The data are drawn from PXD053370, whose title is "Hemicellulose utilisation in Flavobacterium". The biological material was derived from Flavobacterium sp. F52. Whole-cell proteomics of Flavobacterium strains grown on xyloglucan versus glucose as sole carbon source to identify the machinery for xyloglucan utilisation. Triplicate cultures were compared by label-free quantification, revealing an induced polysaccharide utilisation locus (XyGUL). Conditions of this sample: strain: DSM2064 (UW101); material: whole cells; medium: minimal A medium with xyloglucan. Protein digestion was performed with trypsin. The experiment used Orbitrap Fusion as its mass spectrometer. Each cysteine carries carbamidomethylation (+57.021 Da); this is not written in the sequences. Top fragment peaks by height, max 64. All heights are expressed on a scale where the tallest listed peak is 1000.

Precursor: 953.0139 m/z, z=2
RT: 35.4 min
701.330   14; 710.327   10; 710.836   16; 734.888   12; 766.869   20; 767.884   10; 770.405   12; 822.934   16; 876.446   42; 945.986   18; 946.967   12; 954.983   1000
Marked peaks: 822.934 y14(2+); 710.327 b12(2+); 766.869 b13(2+) +L; 701.330 b12-H2O(2+)
Putative IDs:
- FLQEGEKLDETELLIK | about even, 60%
- none of these | about even, 40%
Observed mass: 1904.013 Da